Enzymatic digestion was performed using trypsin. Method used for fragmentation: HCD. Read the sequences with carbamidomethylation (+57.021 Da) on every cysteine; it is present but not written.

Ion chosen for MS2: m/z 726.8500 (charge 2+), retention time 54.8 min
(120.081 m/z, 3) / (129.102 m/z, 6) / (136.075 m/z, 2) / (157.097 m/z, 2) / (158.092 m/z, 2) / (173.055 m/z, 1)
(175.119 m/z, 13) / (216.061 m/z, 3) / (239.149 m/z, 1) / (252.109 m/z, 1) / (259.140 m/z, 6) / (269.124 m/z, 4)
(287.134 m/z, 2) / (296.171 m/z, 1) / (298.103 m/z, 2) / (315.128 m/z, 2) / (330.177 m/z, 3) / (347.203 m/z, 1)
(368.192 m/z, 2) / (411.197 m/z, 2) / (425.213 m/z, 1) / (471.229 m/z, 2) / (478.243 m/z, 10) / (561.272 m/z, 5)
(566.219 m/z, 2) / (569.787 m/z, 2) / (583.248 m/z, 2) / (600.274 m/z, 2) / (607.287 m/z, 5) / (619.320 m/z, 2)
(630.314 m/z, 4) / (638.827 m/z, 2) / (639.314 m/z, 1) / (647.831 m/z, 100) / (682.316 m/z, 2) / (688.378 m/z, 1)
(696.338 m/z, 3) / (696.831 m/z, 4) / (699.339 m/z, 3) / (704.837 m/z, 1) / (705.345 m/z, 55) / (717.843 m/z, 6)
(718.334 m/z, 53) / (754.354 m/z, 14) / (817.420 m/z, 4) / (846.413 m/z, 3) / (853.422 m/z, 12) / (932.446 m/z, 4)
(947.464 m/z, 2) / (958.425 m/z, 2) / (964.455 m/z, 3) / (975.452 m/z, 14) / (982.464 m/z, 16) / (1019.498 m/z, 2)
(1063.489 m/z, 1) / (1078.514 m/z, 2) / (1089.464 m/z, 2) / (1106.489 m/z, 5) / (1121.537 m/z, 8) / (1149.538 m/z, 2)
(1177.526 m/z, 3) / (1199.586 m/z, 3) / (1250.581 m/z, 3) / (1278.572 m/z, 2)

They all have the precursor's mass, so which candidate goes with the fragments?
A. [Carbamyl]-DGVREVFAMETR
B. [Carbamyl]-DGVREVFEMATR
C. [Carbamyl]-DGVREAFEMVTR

Option B, [Carbamyl]-DGVREVFEMATR.

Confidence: almost certain
Fragment annotation: y11 2+ 647.831 | p-NH3 2+ 718.334 | y8 982.464 | b8 975.452 | y6 754.354 | y1 175.119 | y7 853.422 | y4 478.243 | y9-NH3 1121.537 | internal GV-CO 129.102 | y2-NH3 259.140 | p-H2O 2+ 717.843 | y5 607.287 | b9 1106.489 | y9-NH3 2+ 561.272 | y3-NH3 330.177 | b7 846.413 | imm(F) 120.081 | y8-H2O 964.455 | b6 699.339 | b10 1177.526 | b2 216.061 | a11 1250.581 | b8-NH3 958.425 | y11-H2O 2+ 638.827 | y1-NH3 158.092 | internal GV 157.097 | y9 2+ 569.787 | b5-NH3 583.248 | b4 471.229 | a10 1149.538 | a3 287.134 | b3 315.128 | b9-NH3 1089.464 | b11 1278.572 | y10 2+ 619.320 | b5 600.274 | b6-NH3 682.316 | y3 347.203 | y11-NH3 2+ 639.314